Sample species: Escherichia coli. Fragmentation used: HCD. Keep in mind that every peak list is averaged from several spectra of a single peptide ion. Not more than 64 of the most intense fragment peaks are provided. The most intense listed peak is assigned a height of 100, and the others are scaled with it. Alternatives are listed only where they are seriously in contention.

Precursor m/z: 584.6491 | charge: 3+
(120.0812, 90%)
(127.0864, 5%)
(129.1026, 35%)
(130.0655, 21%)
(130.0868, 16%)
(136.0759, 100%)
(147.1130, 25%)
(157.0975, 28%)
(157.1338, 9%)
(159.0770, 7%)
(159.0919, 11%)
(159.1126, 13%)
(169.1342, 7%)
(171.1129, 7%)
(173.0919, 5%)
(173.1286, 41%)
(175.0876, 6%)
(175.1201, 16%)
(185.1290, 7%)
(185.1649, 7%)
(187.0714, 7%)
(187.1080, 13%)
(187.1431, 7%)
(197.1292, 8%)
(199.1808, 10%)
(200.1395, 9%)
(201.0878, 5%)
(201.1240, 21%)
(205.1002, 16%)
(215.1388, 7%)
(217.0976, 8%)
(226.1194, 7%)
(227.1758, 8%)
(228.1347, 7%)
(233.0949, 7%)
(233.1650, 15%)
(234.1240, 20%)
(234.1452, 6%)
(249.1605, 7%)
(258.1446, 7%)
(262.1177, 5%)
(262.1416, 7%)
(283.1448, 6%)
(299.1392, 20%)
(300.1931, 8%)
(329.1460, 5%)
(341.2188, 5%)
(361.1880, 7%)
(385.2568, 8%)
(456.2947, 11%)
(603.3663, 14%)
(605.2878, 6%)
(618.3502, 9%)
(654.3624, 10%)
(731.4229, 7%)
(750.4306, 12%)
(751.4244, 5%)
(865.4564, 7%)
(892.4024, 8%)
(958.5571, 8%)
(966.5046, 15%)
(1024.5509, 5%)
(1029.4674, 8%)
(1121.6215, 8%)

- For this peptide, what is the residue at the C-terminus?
  It is arginine (R).

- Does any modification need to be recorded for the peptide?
  None.

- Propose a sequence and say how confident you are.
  {"LQSEKSLTDFFAPLR": 0.98}

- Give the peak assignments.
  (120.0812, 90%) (imm(F))
(127.0864, 5%) (n/a)
(129.1026, 35%) (n/a)
(130.0655, 21%) (n/a)
(130.0868, 16%) (n/a)
(136.0759, 100%) (n/a)
(147.1130, 25%) (n/a)
(157.0975, 28%) (n/a)
(157.1338, 9%) (n/a)
(159.0770, 7%) (n/a)
(159.0919, 11%) (n/a)
(159.1126, 13%) (n/a)
(169.1342, 7%) (n/a)
(171.1129, 7%) (n/a)
(173.0919, 5%) (n/a)
(173.1286, 41%) (n/a)
(175.0876, 6%) (n/a)
(175.1201, 16%) (y1)
(185.1290, 7%) (n/a)
(185.1649, 7%) (n/a)
(187.0714, 7%) (n/a)
(187.1080, 13%) (n/a)
(187.1431, 7%) (n/a)
(197.1292, 8%) (n/a)
(199.1808, 10%) (n/a)
(200.1395, 9%) (n/a)
(201.0878, 5%) (n/a)
(201.1240, 21%) (n/a)
(205.1002, 16%) (n/a)
(215.1388, 7%) (n/a)
(217.0976, 8%) (n/a)
(226.1194, 7%) (n/a)
(227.1758, 8%) (n/a)
(228.1347, 7%) (n/a)
(233.0949, 7%) (n/a)
(233.1650, 15%) (n/a)
(234.1240, 20%) (n/a)
(234.1452, 6%) (n/a)
(249.1605, 7%) (n/a)
(258.1446, 7%) (n/a)
(262.1177, 5%) (n/a)
(262.1416, 7%) (n/a)
(283.1448, 6%) (n/a)
(299.1392, 20%) (n/a)
(300.1931, 8%) (n/a)
(329.1460, 5%) (n/a)
(341.2188, 5%) (n/a)
(361.1880, 7%) (n/a)
(385.2568, 8%) (y3)
(456.2947, 11%) (y4)
(603.3663, 14%) (y5)
(605.2878, 6%) (n/a)
(618.3502, 9%) (n/a)
(654.3624, 10%) (n/a)
(731.4229, 7%) (n/a)
(750.4306, 12%) (y6)
(751.4244, 5%) (y6 13C)
(865.4564, 7%) (y7)
(892.4024, 8%) (n/a)
(958.5571, 8%) (n/a)
(966.5046, 15%) (y8)
(1024.5509, 5%) (n/a)
(1029.4674, 8%) (n/a)
(1121.6215, 8%) (n/a)

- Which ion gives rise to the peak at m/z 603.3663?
  m/z: 603.3663 | Ion: y5 | Description: the last 5 residues (FAPLR), charge 1+

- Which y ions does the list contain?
  y1, y3, y4, y5, y6, y7 and y8.

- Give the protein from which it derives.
  AsmA family protein YicH (yicH, P31433), residues 232 to 246.